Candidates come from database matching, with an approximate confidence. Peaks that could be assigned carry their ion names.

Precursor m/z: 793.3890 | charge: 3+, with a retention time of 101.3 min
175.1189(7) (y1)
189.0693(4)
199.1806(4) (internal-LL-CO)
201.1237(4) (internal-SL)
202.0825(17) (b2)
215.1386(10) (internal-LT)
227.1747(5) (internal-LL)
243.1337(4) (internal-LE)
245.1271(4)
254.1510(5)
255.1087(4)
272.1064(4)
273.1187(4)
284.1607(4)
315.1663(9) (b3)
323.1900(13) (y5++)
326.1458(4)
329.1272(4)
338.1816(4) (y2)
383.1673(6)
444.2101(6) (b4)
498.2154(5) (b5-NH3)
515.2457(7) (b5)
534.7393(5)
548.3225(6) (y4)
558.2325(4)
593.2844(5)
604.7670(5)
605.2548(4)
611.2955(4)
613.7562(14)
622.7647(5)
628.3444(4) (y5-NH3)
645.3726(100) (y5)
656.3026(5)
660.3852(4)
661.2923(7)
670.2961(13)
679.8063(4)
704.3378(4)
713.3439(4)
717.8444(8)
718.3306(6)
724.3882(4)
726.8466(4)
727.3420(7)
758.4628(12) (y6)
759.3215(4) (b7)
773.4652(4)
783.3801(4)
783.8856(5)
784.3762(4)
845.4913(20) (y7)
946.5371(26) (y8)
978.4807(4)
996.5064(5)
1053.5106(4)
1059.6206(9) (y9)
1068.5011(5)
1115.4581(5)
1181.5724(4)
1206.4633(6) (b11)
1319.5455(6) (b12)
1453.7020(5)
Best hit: SNLEADETGEC[Carbamidomethyl]LLTSLPPLYR (confidence 99%)
Modified residues: carbamidomethylation on C11 | Chemical formula: C102H164N26O37S | Monoisotopic mass: 2377.1471 Da | Mass error: -0.8 ppm | Cleavages seen: 14 of 20 | Measured neutral mass: 2377.145 Da | Order not shown by the fragments: S1-N2, D6-E7, T8-C11, P18-L19

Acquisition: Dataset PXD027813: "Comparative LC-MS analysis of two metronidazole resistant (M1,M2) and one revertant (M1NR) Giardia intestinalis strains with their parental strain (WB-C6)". Source species: Giardia lamblia ATCC 50803. Recorded for this sample: material: trophozoite cells; medium: TYI-S-33; strain: WB-C6; genotype: parental, metronidazole sensitive. The sample was digested using trypsin. Mass spectrometer: Q Exactive Plus. Fragmentation method: HCD.